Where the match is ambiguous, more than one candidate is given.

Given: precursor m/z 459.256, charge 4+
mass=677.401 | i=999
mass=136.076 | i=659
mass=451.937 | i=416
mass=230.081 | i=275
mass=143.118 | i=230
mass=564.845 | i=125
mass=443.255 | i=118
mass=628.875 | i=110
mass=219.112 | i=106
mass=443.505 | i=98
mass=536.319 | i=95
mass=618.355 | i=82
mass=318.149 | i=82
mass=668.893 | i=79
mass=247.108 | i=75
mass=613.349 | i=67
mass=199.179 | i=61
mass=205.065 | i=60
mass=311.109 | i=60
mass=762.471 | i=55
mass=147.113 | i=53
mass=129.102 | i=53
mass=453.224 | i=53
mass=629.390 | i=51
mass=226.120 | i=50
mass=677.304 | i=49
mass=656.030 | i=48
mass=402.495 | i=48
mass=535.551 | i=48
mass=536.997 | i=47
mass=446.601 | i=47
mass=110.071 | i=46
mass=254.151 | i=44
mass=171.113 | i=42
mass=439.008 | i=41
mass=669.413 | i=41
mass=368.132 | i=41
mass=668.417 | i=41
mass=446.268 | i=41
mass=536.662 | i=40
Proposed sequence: YM(ox)GIPQIRQLSERVK
Confidence: confident
Formula: C80H136N24O23S; Matched intensity: 71%; From protein: Vacuolar protein sorting-associated protein 53 homolog (VPS53, Q5VIR6); Taxon: Homo sapiens; Measured neutral mass: 1832.995 Da
Explained peaks:
677.401  y11 2+
136.076  Imm-Y
451.937  y11 3+
143.118  GI-CO internal
564.845  y9 2+
443.255  prec-CH4SO 4+
628.875  y10 2+
443.505  prec-CH4SO 4+ isotope
618.355  y5
318.149  M(ox)GI internal
668.893  y11-NH3 2+
247.108  b2-CH4SO
205.065  M(ox)G internal
311.109  b2
147.113  y1
129.102  y1-H2O
226.120  PQ internal
171.113  GI internal

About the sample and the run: Origin (species): Homo sapiens. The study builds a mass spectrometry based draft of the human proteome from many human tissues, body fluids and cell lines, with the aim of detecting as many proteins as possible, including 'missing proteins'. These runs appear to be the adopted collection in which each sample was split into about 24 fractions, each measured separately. Peptides were generated by digestion with trypsin. Fragment ions were generated by HCD.